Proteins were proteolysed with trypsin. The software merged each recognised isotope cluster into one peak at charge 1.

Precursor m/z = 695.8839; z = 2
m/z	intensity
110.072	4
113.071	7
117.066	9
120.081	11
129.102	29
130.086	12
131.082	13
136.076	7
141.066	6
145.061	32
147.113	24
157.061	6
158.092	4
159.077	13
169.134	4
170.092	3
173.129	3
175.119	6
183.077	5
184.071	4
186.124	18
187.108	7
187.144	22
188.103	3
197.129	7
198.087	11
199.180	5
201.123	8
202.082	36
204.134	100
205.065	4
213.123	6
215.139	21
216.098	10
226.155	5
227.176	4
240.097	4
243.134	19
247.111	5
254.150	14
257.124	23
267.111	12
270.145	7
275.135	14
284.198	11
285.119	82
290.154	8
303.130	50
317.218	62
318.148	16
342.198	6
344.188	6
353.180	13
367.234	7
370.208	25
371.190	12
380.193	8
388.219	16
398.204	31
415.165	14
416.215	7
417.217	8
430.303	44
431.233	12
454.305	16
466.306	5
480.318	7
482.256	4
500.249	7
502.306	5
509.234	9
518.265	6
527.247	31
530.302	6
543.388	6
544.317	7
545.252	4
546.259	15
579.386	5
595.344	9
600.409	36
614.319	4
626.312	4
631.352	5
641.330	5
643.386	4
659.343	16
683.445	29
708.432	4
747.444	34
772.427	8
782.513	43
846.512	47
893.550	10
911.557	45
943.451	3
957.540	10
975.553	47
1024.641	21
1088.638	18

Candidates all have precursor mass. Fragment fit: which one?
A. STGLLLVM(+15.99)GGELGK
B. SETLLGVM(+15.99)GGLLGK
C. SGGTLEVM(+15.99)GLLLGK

C (SGGTLEVM(+15.99)GLLLGK). b and y ions that find a matching peak: 3 for A, 4 for B and 16 for C.

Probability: 0.99
Annotated peaks: 117.07 [a2]; 129.10 [y1-H2O]; 130.09 [y1-NH3]; 131.08 [int. GT-CO]; 141.07 [int. GT-H2O]; 145.06 [b2]; 147.11 [y1]; 159.08 [int. GT]; 184.07 [b3-H2O]; 186.12 [y2-H2O]; 187.11 [y2-NH3]; 187.14 [int. TL-CO]; 197.13 [int. TL-H2O]; 198.09 [int. GGT-H2O]; 199.18 [int. LL-CO]; 202.08 [b3]; 204.13 [y2]; 205.07 [int. M(+15.99)G]; 215.14 [int. TL]; 216.10 [int. GGT]; 227.18 [int. LL]; 243.13 [int. LE]; 247.11 [int. VM(+15.99)]; 275.14 [a4]; 284.20 [int. GLL]; 285.12 [b4-H2O]; 303.13 [b4]; 317.22 [y3]; 318.15 [int. M(+15.99)GL]; 388.22 [a5]; 398.20 [b5-H2O]; 416.22 [b5]; 417.22 [int. VM(+15.99)GL]; 430.30 [y4]; 431.23 [int. M(+15.99)GLL]; 527.25 [b6-H2O]; 543.39 [y5]; 545.25 [b6]; 595.34 [y11^2+]; 600.41 [y6]; 626.31 [b7-H2O]; 683.45 [y7-CH4SO]; 747.44 [y7]; 782.51 [y8-CH4SO]; 846.51 [y8]; 911.56 [y9-CH4SO]; 943.45 [b10-H2O]; 957.54 [y9-H2O]; 975.55 [y9]; 1024.64 [y10-CH4SO]; 1088.64 [y10]